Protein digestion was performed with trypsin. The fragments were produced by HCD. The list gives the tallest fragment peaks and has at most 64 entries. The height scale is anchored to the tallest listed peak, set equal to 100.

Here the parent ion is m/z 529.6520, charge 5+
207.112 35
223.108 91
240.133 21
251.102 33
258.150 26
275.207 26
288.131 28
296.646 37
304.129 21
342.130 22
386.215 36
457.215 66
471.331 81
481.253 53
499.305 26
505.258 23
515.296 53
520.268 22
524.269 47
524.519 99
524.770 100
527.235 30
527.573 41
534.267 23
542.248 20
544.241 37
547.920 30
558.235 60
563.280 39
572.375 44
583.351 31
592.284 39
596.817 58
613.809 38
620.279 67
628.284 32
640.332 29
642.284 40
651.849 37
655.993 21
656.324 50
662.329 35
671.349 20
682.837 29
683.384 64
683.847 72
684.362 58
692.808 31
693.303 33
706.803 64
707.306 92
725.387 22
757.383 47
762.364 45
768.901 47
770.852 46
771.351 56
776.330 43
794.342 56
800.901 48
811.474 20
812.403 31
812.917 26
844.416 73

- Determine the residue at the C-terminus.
  R = arginine.

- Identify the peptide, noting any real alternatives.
  1) GRENYSSYSSFSSPHM[Oxidation]KPAPVGSR (prob. 99%)

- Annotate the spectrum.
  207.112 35 ?
223.108 91 ?
240.133 21 ?
251.102 33 ?
258.150 26 y(5)^2+
275.207 26 ?
288.131 28 ?
296.646 37 ?
304.129 21 ?
342.130 22 ?
386.215 36 ?
457.215 66 b(4)
471.331 81 ?
481.253 53 ?
499.305 26 ?
505.258 23 y(14)^3+
515.296 53 y(5)
520.268 22 ?
524.269 47 ?
524.519 99 ?
524.770 100 ?
527.235 30 ?
527.573 41 ?
534.267 23 y(15)^3+
542.248 20 ?
544.241 37 ?
547.920 30 ?
558.235 60 ?
563.280 39 y(16)^3+
572.375 44 ?
583.351 31 ?
592.284 39 a(5)
596.817 58 y(11)^2+
613.809 38 ?
620.279 67 b(5)
628.284 32 ?
640.332 29 y(12)^2+
642.284 40 ?
651.849 37 y(13)-CH4SO^2+
655.993 21 ?
656.324 50 ?
662.329 35 ?
671.349 20 ?
682.837 29 ?
683.384 64 y(7)
683.847 72 y(13)^2+
684.362 58 ?
692.808 31 ?
693.303 33 ?
706.803 64 ?
707.306 92 b(6)
725.387 22 y(14)-CH4SO^2+
757.383 47 y(14)^2+
762.364 45 ?
768.901 47 y(15)-CH4SO^2+
770.852 46 ?
771.351 56 ?
776.330 43 b(7)-H2O
794.342 56 b(7)
800.901 48 y(15)^2+
811.474 20 y(8)
812.403 31 ?
812.917 26 ?
844.416 73 y(16)^2+

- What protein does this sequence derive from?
  DBIRD complex subunit ZNF326 (ZNF326, Q5BKZ1), residues 150 to 173.

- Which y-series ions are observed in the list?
  y5, y7, y8, y11, y12, y13, y14, y15 and y16.

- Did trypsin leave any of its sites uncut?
  1 altogether: after R2.